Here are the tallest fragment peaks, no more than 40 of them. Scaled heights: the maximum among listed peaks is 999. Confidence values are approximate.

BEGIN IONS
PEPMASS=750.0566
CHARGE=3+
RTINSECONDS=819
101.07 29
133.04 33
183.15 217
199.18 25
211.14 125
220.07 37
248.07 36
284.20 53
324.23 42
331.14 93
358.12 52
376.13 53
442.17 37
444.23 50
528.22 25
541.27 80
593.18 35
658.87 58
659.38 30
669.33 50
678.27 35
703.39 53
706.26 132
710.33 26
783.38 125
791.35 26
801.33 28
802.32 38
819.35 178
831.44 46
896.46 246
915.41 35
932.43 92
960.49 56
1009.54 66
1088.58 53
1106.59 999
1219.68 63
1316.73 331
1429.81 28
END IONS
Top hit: C[Carbamidomethyl]SQC[Carbamidomethyl]GILLPLPILNQHQEK
Conf.: 0.99
Other possibilities: n/a
Modified residues: carbamidomethylation on C1 and carbamidomethylation on C4
Intensity explained: 92%
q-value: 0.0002
Observed mass: 2247.148 Da
Residues the ladder does not order: C1-S2, C4-G5, H16-K19
Peaks accounted for:
y4+ 541.27
y5+ 669.33
y6+ 783.38
y7+ 896.46
y8+ 1009.54
y9+ 1106.59
y10+ 1219.68
y11+ 1316.73
y11++ 658.87
y12+ 1429.81
b2+ 248.07
b3+ 376.13
b5+ 593.18
b6+ 706.26
b7+ 819.35
b8+ 932.43
y9-H2O+ 1088.58
b3-H2O+ 358.12
b7-H2O+ 801.33
b7-NH3+ 802.32
b8-NH3+ 915.41
a1+ 133.04
a2+ 220.07
a6+ 678.27
a7+ 791.35
internal LP-CO 183.15
internal LP 211.14
internal GIL 284.20
internal LLP 324.23
internal C[Carbamidomethyl]GI 331.14
internal PILNQH 703.39
immonium Q 101.07

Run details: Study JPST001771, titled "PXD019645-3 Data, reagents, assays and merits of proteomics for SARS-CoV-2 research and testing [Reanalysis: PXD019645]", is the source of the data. The sample: material: cells. Digestion was done with trypsin. Instrument | Orbitrap Fusion Lumos.